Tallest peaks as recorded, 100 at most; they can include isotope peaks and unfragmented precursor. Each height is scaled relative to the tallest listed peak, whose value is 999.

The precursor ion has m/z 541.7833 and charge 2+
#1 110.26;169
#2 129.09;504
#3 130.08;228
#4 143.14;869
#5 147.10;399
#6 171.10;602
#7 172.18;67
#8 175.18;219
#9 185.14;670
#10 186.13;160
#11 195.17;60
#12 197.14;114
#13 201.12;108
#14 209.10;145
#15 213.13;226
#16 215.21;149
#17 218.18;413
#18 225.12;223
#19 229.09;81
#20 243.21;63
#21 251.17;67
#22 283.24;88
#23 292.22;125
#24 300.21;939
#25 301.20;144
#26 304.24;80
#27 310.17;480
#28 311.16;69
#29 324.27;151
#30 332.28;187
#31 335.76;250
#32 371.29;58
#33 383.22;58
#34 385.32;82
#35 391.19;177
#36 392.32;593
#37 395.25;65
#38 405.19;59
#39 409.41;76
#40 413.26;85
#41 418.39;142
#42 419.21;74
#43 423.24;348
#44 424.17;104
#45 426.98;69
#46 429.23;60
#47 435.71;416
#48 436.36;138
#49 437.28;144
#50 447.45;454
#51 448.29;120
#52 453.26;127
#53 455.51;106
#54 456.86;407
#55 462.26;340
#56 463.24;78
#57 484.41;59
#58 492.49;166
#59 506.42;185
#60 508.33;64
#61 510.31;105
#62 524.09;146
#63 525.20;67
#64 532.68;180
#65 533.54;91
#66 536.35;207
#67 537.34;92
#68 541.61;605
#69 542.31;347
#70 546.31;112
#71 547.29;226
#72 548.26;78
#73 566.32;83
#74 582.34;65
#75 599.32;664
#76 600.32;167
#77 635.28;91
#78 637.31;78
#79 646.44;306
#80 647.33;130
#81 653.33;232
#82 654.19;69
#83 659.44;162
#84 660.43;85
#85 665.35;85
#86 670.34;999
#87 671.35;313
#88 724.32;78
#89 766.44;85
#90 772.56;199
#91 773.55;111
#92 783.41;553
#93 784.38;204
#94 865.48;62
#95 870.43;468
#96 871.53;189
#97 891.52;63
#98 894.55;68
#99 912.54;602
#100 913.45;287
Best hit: AVEIAHASER (confidence 0.99)
Intensity explained: 44%
Backbone bonds with an ion: 9 of 9
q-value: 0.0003
Organism: Escherichia coli
Ions assigned: 670.34 y6, 300.21 b3, 143.14 a2, 599.32 y5, 912.54 y8, 171.10 b2, 392.32 y7++, 783.41 y7, 456.86 y8++, 462.26 y4, 671.35 y6 M+1, 913.45 y8 M+1, 335.76 y6++, 653.33 y6-NH3, 175.18 y1, 784.38 y7 M+1, 506.42 y9++, 532.68 prec-H2O++, 391.19 y3, 600.32 y5 M+1, 413.26 b4, 766.44 y7-NH3, 385.32 a4, 304.24 y2, 463.24 y4 M+1, 654.19 y6-NH3 M+1, 894.55 y8-H2O, 582.34 y5-NH3, 395.25 b4-H2O, 484.41 b5

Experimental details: This one is from Escherichia coli. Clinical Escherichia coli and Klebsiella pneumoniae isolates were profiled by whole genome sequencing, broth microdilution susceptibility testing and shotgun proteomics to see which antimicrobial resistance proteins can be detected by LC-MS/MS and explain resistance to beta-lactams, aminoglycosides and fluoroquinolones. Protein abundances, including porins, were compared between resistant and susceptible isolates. Sample details: material: cell pellet; medium: Mueller-Hinton II broth; time: overnight culture. Digest: trypsin. Instrument: Orbitrap Fusion Lumos, HCD. Fragment tolerance: 0.5 m/z.